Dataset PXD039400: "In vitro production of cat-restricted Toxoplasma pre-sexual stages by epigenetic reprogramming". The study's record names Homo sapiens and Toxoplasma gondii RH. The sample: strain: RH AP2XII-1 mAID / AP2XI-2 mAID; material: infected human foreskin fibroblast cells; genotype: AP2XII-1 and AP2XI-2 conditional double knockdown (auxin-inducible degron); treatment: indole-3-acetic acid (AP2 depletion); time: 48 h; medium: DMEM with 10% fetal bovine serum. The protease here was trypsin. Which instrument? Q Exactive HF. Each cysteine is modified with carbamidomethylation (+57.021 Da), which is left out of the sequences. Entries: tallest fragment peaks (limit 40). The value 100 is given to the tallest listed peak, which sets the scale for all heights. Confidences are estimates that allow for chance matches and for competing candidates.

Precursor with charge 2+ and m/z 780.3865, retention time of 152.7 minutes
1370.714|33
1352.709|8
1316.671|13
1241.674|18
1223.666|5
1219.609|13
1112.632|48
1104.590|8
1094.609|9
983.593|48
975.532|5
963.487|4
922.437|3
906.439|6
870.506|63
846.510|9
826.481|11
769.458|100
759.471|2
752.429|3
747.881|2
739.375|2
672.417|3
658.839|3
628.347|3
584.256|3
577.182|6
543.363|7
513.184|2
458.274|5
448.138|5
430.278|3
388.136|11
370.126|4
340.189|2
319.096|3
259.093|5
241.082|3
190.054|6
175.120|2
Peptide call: (ac)-M(ox)EEELTPEILAAR (very strong, 99%)
Mods: acetylation on the N-terminus and oxidation on M1
Elemental formula: C66H110N16O25S
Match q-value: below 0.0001
Ion assignments:
m/z 175.12: y1
m/z 190.05: b1
m/z 241.08: int EE-18
m/z 259.09: int EE
m/z 319.10: b2
m/z 340.19: int PEI
m/z 370.13: int EEE-18
m/z 388.14: int EEE
m/z 430.28: y4
m/z 448.14: b3
m/z 513.18: b4-64
m/z 543.36: y5
m/z 577.18: b4
m/z 752.43: y7-17
m/z 769.46: y7
m/z 870.51: y8
m/z 983.59: y9
m/z 1112.63: y10
m/z 1223.67: y11-18
m/z 1241.67: y11
m/z 1352.71: y12-18
m/z 1370.71: y12